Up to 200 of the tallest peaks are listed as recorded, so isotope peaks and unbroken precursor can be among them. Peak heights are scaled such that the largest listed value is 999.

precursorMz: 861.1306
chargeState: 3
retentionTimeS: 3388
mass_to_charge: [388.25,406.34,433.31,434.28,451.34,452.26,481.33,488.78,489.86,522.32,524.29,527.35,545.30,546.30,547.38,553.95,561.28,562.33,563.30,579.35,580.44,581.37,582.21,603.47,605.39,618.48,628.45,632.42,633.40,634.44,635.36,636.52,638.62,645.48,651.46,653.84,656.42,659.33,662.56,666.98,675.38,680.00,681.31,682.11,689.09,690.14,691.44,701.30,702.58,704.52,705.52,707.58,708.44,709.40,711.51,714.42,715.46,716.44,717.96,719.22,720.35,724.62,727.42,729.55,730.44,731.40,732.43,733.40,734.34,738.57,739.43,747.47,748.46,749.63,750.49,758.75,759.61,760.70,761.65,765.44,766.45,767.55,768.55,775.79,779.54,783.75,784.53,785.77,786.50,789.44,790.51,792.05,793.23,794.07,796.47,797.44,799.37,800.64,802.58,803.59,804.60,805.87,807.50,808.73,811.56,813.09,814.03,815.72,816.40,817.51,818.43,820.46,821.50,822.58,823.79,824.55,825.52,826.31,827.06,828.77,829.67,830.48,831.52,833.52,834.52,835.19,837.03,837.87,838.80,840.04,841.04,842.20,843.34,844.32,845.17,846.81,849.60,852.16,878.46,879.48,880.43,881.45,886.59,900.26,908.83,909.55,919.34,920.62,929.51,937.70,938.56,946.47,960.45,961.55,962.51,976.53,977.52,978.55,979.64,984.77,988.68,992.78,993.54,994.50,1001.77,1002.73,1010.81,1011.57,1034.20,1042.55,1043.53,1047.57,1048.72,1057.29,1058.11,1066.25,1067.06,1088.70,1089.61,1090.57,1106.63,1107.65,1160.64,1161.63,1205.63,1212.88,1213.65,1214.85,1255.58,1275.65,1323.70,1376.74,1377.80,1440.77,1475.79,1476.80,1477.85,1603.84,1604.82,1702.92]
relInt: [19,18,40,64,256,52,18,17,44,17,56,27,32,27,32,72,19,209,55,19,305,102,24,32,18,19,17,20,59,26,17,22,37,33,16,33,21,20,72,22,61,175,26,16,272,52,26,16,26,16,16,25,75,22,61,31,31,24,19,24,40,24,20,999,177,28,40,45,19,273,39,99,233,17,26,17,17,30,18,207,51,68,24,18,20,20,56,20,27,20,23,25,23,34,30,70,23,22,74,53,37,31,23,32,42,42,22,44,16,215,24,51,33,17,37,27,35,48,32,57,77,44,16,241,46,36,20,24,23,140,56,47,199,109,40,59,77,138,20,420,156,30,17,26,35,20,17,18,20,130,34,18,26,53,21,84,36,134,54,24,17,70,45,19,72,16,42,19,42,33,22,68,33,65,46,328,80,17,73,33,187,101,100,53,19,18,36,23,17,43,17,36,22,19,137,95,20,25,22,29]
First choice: [+304.2071]-EQPPGYAIDTVQVNGQEK[+304.2071]
Match confidence: 0.99
Modified residues: a TMTpro tag on the N-terminus and a TMTpro tag on K18 | Monoisotopic mass: 2580.3681 Da | Precursor error: +0.7 ppm | Explained intensity: 49% | Protein match: Mitochondrial Rho GTPase 2 (RHOT2, Q8IXI1)
Peak labels: y1 at 451.34 | y1 M+1 at 452.26 | b2 at 562.33 | y2 at 580.44 | y2 M+1 at 581.37 | b10-H2O^2 at 680.00 | b10^2 at 689.09 | y3 at 708.44 | y3 M+1 at 709.40 | b11-H2O^2 at 729.55 | b11^2 at 738.57 | y4-H2O at 747.47 | y4-NH3 at 748.46 | y4-NH3 M+1 at 749.63 | y4 at 765.44 | y4 M+1 at 766.45 | b5-NH3 at 796.47 | b13^2 at 852.16 | y5 at 879.48 | y5 M+1 at 880.43 | b15^2 at 937.70 | b6 at 976.53 | b6 M+1 at 977.52 | y6 at 978.55 | y6 M+1 at 979.64 | b7 at 1047.57 | b7 M+1 at 1048.72 | b17^2 at 1066.25 | y7 at 1106.63 | y7 M+1 at 1107.65 | b8 at 1160.64 | b8 M+1 at 1161.63 | b9 at 1275.65 | b10 at 1376.74 | b10 M+1 at 1377.80 | b11 at 1475.79 | b11 M+1 at 1476.80 | b12 at 1603.84 | b12 M+1 at 1604.82 | b13 at 1702.92

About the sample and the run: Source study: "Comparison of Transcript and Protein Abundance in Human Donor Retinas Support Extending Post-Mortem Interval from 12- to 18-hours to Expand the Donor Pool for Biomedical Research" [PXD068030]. This sample is of Homo sapiens origin. Recorded for this sample: material: retina (macular punch inferior to fovea); mixed in multiplex: post-mortem interval 12 h and 18 h, 7 donors; fraction: high pH fraction 21% acetonitrile. Digest: trypsin. Instrument: Orbitrap Eclipse, CID. The fragment scans are low resolution (about ±0.5 m/z).